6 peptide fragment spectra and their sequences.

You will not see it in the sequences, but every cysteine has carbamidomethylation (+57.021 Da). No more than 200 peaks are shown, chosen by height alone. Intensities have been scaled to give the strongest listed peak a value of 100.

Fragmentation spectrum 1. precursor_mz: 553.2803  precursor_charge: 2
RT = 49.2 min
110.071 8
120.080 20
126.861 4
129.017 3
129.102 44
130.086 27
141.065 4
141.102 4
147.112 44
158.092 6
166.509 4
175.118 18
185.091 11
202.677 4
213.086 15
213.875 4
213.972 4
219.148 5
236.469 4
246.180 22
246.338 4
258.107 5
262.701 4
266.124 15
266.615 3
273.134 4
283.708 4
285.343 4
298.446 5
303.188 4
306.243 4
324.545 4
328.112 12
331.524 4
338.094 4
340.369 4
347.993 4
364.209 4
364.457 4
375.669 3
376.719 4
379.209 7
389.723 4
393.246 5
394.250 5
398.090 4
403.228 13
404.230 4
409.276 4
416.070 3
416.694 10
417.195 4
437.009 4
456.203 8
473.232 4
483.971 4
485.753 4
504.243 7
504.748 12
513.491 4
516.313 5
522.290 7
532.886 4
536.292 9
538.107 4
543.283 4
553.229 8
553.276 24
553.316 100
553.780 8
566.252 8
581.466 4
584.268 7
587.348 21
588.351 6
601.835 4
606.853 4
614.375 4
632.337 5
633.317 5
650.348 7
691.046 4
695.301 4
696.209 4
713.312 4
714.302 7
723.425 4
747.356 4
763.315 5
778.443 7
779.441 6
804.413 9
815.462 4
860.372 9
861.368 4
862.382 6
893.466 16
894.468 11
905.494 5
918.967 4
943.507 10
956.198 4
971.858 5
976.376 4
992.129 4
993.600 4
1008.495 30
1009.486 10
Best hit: PDDKQEFVK - secure, 99%
Explained intensity: 44%; Protein: Myosin-7 (MYH7, P12883); Taxon: Homo sapiens
Peak assignments:
120.080 → imm. F
129.102 → y1-H2O+
130.086 → y1-NH3+
147.112 → y1+
185.091 → a2+
213.086 → b2+
246.180 → y2+
258.107 → int. QE
328.112 → b3+
389.723 → y6++
393.246 → y3+
456.203 → b4+
504.243 → int. QEFV
504.748 → y8++
522.290 → y4+
553.276 → p++
553.780 → p++ 13C
566.252 → b5-H2O+
584.268 → b5+
632.337 → y5-H2O+
633.317 → y5-NH3+
650.348 → y5+
695.301 → b6-H2O+
713.312 → b6+
778.443 → y6+
779.441 → y6+ 13C
860.372 → b7+
861.368 → b7+ 13C
893.466 → y7+
894.468 → y7+ 13C
1008.495 → y8+

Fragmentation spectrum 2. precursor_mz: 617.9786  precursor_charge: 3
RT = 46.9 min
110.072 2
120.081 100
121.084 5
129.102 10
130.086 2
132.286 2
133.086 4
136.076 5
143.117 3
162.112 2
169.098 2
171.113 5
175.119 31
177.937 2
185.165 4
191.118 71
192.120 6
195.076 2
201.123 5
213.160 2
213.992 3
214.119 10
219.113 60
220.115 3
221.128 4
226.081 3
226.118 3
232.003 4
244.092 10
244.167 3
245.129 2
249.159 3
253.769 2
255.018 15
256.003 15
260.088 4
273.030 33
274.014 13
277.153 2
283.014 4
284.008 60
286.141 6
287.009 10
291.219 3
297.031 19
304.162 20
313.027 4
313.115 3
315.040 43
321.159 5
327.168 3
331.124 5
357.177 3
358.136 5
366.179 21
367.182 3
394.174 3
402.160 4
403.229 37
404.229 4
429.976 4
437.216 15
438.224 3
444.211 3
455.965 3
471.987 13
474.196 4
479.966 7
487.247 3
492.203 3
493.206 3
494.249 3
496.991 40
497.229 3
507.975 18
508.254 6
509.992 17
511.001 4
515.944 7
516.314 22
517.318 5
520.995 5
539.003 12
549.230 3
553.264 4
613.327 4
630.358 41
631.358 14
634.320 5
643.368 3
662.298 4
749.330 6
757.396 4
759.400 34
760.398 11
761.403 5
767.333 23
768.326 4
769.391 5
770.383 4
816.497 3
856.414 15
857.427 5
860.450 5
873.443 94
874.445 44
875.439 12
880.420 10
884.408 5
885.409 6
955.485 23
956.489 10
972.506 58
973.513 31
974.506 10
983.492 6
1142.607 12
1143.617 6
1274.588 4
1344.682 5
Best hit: AFFAASDGIVNENLVER - secure, 99%
Explained intensity: 62%
Peak assignments:
120.081 → imm. F
121.084 → imm. F 13C
143.117 → int. GI-CO
171.113 → int. GI
175.119 → y1+
185.165 → int. IV-CO
191.118 → a2+
192.120 → a2+ 13C
213.160 → int. IV
214.119 → int. VN
219.113 → b2+
220.115 → b2+ 13C
226.081 → int. NE-H2O
244.092 → int. NE
260.088 → int. SDG
286.141 → int. DGI
304.162 → y2+
331.124 → int. ASDG
357.177 → int. ENL
358.136 → int. NEN
366.179 → b3+
367.182 → b3+ 13C
403.229 → y3+
404.229 → y3+ 13C
437.216 → b4+
508.254 → b5+
516.314 → y4+
517.318 → y4+ 13C
613.327 → y5-NH3+
630.358 → y5+
631.358 → y5+ 13C
749.330 → b8-H2O+
759.400 → y6+
760.398 → y6+ 13C
761.403 → y6+ 13C2
767.333 → b8+
856.414 → y7-NH3+
873.443 → y7+
874.445 → y7+ 13C
880.420 → b9+
955.485 → y8-NH3+
956.489 → y8-NH3+ 13C
972.506 → y8+
973.513 → y8+ 13C
1142.607 → y10+
1143.617 → y10+ 13C
1344.682 → y12+

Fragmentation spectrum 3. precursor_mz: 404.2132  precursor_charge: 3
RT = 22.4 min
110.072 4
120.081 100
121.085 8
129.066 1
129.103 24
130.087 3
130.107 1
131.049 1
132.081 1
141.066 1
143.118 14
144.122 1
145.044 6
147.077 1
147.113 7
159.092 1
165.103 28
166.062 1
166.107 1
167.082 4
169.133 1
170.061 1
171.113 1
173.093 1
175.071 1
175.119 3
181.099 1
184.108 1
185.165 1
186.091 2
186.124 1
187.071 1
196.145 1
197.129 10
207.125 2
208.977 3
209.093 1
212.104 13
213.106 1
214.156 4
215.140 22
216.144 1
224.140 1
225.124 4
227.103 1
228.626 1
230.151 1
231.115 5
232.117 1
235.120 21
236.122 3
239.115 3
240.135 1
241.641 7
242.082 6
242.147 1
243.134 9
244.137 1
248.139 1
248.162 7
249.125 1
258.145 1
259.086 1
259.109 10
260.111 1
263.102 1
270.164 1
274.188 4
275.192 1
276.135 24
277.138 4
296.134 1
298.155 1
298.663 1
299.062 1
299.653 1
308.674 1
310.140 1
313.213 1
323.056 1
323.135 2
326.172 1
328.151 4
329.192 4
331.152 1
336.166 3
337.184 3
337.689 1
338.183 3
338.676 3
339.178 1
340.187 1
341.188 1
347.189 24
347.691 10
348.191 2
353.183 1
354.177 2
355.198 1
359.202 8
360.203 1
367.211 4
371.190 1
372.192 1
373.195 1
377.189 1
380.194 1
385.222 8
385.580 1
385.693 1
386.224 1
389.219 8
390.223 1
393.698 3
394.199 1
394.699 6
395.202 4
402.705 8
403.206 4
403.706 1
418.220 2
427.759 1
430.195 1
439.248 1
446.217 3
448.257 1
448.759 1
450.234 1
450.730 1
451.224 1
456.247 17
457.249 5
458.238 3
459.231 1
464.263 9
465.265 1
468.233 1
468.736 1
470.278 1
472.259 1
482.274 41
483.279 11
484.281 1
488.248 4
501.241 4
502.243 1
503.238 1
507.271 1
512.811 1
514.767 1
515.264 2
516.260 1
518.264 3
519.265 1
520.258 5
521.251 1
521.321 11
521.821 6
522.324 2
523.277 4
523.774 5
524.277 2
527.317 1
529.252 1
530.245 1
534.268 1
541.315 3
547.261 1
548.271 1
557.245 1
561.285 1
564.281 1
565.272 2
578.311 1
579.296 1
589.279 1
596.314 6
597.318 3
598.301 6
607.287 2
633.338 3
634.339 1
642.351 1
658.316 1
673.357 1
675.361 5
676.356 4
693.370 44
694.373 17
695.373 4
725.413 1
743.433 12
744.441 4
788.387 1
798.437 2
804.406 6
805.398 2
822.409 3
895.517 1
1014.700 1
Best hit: FQLEPNPHTK - secure, 99%
Explained intensity: 63%; Protein: Receptor tyrosine-protein kinase erbB-3 (ERBB3, P21860); Taxon: Homo sapiens
Peak assignments:
110.072 → imm. H
120.081 → imm. F
121.085 → imm. F 13C
129.103 → y1-H2O+
130.087 → y1-NH3+
130.107 → y1-H2O+ 13C
147.113 → y1+
184.108 → y3-H2O++
207.125 → int. PH-CO
209.093 → int. EP-H2O
212.104 → int. PN
213.106 → int. PN 13C
215.140 → int. LE-CO
216.144 → int. LE-CO 13C
225.124 → int. LE-H2O
227.103 → int. EP
230.151 → y2-H2O+
235.120 → int. PH
236.122 → int. PH 13C
239.115 → int. HT
241.641 → y4++
243.134 → int. LE
244.137 → int. LE 13C
248.139 → a2+
248.162 → y2+
259.109 → b2-NH3+
260.111 → b2-NH3+ 13C
276.135 → b2+
277.138 → b2+ 13C
298.663 → y5++
336.166 → int. PHT
338.183 → y6-H2O++
338.676 → y6-NH3++
339.178 → y6-NH3++ 13C
340.187 → int. LEP
347.189 → y6++
347.691 → y6++ 13C
348.191 → y6++ 13C2
367.211 → y3-H2O+
385.222 → y3+
386.224 → y3+ 13C
389.219 → b3+
390.223 → b3+ 13C
446.217 → int. PNPH
464.263 → y4-H2O+
465.265 → y4-H2O+ 13C
482.274 → y4+
483.279 → y4+ 13C
484.281 → y4+ 13C2
501.241 → b4-NH3+
502.243 → b4-NH3+ 13C
518.264 → b4+
519.265 → b4+ 13C
523.277 → y9-H2O++
523.774 → y9-NH3++
524.277 → y9-NH3++ 13C
547.261 → int. PNPHT
578.311 → y5-H2O+
579.296 → y5-NH3+
596.314 → y5+
597.318 → y5+ 13C
675.361 → y6-H2O+
693.370 → y6+
694.373 → y6+ 13C
695.373 → y6+ 13C2
804.406 → y7-H2O+
822.409 → y7+

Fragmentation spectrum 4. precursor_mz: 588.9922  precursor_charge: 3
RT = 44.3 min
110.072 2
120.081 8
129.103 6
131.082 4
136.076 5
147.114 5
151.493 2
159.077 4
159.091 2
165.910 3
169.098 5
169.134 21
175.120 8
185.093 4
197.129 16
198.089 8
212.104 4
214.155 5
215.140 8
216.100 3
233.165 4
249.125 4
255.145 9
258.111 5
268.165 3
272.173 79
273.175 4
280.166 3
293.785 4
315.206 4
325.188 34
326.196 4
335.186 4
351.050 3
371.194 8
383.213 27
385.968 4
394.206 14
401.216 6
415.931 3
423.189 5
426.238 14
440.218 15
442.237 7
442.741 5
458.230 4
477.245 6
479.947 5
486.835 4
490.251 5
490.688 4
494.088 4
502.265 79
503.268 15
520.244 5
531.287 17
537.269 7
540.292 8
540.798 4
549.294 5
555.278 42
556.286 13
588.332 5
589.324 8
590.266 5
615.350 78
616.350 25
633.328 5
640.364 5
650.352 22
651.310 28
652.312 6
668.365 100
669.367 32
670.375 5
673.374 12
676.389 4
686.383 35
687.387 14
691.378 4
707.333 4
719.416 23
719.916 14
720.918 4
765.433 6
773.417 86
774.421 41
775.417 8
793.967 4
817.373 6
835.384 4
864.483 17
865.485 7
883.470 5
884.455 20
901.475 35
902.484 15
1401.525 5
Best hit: PSIQELPVQSAITEPR - secure, 99%
Explained intensity: 74%; Protein: Sulfite oxidase, mitochondrial (SUOX, P51687); Taxon: Homo sapiens
Peak assignments:
131.082 → int. SA-CO
159.077 → int. SA
169.134 → int. PV-CO
175.120 → y1+
185.093 → b2+
197.129 → int. PV
198.089 → int. QS-H2O
215.140 → int. IT
216.100 → int. QS
255.145 → y2-NH3+
258.111 → int. QE
272.173 → y2+
273.175 → y2+ 13C
280.166 → b3-H2O+
325.188 → int. PVQ
335.186 → y6-NH3++
371.194 → int. IQE
401.216 → y3+
426.238 → b4+
442.237 → y8-H2O++
442.741 → y8-H2O++ 13C
458.230 → int. SIQE
502.265 → y4+
503.268 → y4+ 13C
537.269 → b5-H2O+
540.292 → y10-H2O++
540.798 → y10-H2O++ 13C
555.278 → b5+
556.286 → b5+ 13C
615.350 → y5+
616.350 → y5+ 13C
650.352 → b6-H2O+
668.365 → b6+
669.367 → b6+ 13C
670.375 → b6+ 13C2
686.383 → y6+
687.387 → y6+ 13C
773.417 → y7+
774.421 → y7+ 13C
775.417 → y7+ 13C2
864.483 → b8+
865.485 → b8+ 13C
883.470 → y8-H2O+
884.455 → y8-NH3+
901.475 → y8+
902.484 → y8+ 13C

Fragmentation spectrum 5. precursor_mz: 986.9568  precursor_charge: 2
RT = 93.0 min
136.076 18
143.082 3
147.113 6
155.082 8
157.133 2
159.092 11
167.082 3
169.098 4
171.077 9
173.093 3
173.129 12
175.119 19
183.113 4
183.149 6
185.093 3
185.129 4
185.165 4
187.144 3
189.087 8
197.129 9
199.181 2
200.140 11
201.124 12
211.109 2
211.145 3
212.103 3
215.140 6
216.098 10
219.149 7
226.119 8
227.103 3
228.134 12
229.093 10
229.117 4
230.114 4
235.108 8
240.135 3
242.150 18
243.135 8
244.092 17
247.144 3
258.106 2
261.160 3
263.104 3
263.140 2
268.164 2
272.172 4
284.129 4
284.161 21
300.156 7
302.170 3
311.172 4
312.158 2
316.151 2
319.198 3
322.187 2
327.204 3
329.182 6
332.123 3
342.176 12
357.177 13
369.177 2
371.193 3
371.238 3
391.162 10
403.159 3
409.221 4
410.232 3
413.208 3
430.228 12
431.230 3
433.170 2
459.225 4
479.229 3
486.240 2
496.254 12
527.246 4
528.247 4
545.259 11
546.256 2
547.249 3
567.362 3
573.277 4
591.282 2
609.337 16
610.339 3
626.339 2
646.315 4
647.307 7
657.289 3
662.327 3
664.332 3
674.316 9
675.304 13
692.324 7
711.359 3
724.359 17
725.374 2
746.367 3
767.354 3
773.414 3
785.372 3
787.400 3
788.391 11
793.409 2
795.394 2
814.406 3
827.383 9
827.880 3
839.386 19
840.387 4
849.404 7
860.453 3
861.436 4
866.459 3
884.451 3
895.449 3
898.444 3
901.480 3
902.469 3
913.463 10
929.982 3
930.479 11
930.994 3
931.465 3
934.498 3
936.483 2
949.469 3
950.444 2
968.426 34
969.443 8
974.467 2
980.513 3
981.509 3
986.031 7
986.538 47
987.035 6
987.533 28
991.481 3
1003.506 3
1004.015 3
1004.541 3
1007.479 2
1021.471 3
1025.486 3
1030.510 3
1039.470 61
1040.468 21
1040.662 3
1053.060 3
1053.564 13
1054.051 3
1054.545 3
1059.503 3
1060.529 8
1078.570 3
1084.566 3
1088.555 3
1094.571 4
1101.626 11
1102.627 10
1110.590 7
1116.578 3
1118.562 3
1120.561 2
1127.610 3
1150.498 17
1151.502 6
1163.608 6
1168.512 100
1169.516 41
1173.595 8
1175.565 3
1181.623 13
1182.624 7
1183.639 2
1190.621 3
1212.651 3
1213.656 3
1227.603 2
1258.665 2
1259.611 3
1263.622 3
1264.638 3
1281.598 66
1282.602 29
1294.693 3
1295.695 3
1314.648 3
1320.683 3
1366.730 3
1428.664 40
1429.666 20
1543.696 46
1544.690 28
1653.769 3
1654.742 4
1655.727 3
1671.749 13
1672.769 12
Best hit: TSIQDFIEAEDDLSSFR - secure, 99%
Explained intensity: 57%; Protein: Periostin (POSTN, Q15063); Taxon: Homo sapiens
Peak assignments:
171.077 → b2-H2O+
173.129 → int. SI-CO
175.119 → y1+
183.113 → int. SI-H2O
189.087 → b2+
201.124 → int. SI
215.140 → int. IE-CO
216.098 → int. QD-CO
229.117 → int. DL
235.108 → int. SF
242.150 → int. IQ
243.135 → int. IE
244.092 → int. QD
261.160 → int. FI
263.104 → int. DF
284.161 → b3-H2O+
302.170 → b3+
311.172 → int. SIQ-H2O
316.151 → int. DLS
322.187 → y2+
329.182 → int. SIQ
357.177 → int. IQD
391.162 → int. QDF
409.221 → y3+
413.208 → b4-NH3+
430.228 → b4+
431.230 → b4+ 13C
479.229 → y4-NH3+
496.254 → y4+
527.246 → b5-H2O+
545.259 → b5+
609.337 → y5+
610.339 → y5+ 13C
664.332 → a6+
674.316 → b6-H2O+
675.304 → b6-NH3+
692.324 → b6+
724.359 → y6+
787.400 → b7-H2O+
788.391 → b7-NH3+
827.383 → y14-H2O++
827.880 → y14-H2O++ 13C
839.386 → y7+
840.387 → y7+ 13C
968.426 → y8+
1021.471 → y9-H2O+
1039.470 → y9+
1040.468 → y9+ 13C
1150.498 → y10-H2O+
1151.502 → y10-H2O+ 13C
1168.512 → y10+
1169.516 → y10+ 13C
1281.598 → y11+
1282.602 → y11+ 13C
1428.664 → y12+
1429.666 → y12+ 13C
1543.696 → y13+
1544.690 → y13+ 13C
1654.742 → y14-NH3+
1671.749 → y14+

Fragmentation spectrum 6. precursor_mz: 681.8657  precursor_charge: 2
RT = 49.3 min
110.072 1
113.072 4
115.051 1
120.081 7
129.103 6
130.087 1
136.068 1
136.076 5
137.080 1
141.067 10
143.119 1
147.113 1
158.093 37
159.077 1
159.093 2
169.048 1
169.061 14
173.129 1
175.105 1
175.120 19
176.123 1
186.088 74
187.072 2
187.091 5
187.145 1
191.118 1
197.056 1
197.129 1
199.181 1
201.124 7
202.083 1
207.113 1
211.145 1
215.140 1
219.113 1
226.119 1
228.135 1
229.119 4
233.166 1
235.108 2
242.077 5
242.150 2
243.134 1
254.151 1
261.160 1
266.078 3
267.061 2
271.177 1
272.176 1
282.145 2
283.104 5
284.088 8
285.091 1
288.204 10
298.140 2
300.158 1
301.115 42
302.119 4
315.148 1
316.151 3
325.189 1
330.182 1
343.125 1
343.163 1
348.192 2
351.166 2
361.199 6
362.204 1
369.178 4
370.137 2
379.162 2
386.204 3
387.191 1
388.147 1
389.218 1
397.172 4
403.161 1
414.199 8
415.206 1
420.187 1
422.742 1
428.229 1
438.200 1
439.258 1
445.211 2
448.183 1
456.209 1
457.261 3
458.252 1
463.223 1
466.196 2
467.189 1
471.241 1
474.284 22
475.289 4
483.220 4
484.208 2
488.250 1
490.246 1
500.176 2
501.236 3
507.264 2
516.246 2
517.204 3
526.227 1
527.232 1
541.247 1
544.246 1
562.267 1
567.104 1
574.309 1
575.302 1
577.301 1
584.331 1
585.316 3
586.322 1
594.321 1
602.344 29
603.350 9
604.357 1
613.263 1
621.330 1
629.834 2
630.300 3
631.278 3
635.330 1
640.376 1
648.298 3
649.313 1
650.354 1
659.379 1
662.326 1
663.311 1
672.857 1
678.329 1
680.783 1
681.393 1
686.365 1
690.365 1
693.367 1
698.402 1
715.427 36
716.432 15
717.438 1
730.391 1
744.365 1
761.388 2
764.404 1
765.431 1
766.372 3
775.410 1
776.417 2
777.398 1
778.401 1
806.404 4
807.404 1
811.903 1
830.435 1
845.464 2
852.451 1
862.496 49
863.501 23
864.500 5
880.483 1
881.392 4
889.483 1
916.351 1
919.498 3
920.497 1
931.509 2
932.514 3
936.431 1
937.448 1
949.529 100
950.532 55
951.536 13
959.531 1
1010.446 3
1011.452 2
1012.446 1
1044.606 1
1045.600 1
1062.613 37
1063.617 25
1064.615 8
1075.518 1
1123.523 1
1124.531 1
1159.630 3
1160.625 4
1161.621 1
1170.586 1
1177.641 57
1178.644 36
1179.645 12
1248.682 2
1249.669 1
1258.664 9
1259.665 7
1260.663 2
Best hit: NADLSFLQWIR - secure, 99%
Explained intensity: 82%; Protein: Receptor tyrosine-protein kinase erbB-3 (ERBB3, P21860); Taxon: Homo sapiens
Peak assignments:
120.081 → imm. F
158.093 → a2+
159.077 → int. AD-CO
159.093 → imm. W
169.061 → b2-NH3+
173.129 → int. LS-CO
175.120 → y1+
176.123 → y1+ 13C
186.088 → b2+
187.072 → int. AD
187.091 → b2+ 13C
201.124 → int. LS
207.113 → int. SF-CO
229.119 → int. DL
233.166 → int. FL-CO
235.108 → int. SF
242.150 → int. LQ
261.160 → int. FL
271.177 → y2-NH3+
283.104 → b3-H2O+
284.088 → b3-NH3+
285.091 → b3-NH3+ 13C
288.204 → y2+
298.140 → int. DLS-H2O
300.158 → int. ADL
301.115 → b3+
302.119 → b3+ 13C
315.148 → int. QW
316.151 → int. DLS
330.182 → int. LSF-H2O
348.192 → int. LSF
386.204 → a4+
387.191 → int. ADLS
389.218 → int. FLQ
397.172 → b4-NH3+
414.199 → b4+
415.206 → b4+ 13C
428.229 → int. LQW
457.261 → y3-NH3+
463.223 → int. DLSF
474.284 → y3+
475.289 → y3+ 13C
483.220 → b5-H2O+
484.208 → b5-NH3+
501.236 → b5+
575.302 → int. FLQW
584.331 → y4-H2O+
585.316 → y4-NH3+
586.322 → y4-NH3+ 13C
602.344 → y4+
603.350 → y4+ 13C
604.357 → y4+ 13C2
631.278 → b6-NH3+
648.298 → b6+
672.857 → p-H2O++
698.402 → y5-NH3+
715.427 → y5+
716.432 → y5+ 13C
717.438 → y5+ 13C2
744.365 → b7-NH3+
761.388 → b7+
845.464 → y6-NH3+
862.496 → y6+
863.501 → y6+ 13C
864.500 → y6+ 13C2
949.529 → y7+
950.532 → y7+ 13C
951.536 → y7+ 13C2
1044.606 → y8-H2O+
1062.613 → y8+
1063.617 → y8+ 13C
1064.615 → y8+ 13C2
1075.518 → b9+
1159.630 → y9-H2O+
1160.625 → y9-NH3+
1161.621 → y9-NH3+ 13C
1177.641 → y9+
1178.644 → y9+ 13C
1179.645 → y9+ 13C2
1248.682 → y10+

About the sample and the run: In terms of species, the sample is from Homo sapiens. The data were collected using HCD fragmentation.